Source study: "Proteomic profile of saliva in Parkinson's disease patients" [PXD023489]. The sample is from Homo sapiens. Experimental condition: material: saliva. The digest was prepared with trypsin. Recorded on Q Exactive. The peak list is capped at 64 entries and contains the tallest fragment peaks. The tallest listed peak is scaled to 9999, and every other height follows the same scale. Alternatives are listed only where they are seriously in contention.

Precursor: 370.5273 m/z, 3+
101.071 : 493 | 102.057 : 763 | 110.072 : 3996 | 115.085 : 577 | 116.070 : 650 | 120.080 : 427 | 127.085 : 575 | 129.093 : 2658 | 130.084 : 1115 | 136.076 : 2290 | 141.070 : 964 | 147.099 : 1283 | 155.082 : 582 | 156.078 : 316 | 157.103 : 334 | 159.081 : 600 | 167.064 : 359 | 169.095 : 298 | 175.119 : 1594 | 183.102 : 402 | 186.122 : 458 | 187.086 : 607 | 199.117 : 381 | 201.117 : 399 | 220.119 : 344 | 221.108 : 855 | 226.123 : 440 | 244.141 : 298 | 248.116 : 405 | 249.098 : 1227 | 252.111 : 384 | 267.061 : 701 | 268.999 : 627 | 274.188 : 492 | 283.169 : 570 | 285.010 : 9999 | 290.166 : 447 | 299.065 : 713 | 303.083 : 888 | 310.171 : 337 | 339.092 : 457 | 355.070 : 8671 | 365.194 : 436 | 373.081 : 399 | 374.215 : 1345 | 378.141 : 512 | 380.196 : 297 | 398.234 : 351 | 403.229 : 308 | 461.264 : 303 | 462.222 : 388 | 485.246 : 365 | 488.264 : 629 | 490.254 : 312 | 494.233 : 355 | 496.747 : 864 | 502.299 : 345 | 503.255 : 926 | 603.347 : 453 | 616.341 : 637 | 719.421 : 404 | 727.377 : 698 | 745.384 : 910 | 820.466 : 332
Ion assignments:
  101.071 Q immonium
  110.072 H immonium
  175.119 y1
  183.102 b3++
  365.194 b3
  374.215 y3
  380.196 HEL internal
  485.246 y4-H2O
  494.233 b4
  496.747 y8-H2O++
  503.255 y4
  616.341 y5
  727.377 y6-H2O
  745.384 y6
Match: VQHELEAQR (confident)
Mass error: -2.2 ppm
Backbone bonds with an ion: 5 of 8
Neutral mass: 1108.560 Da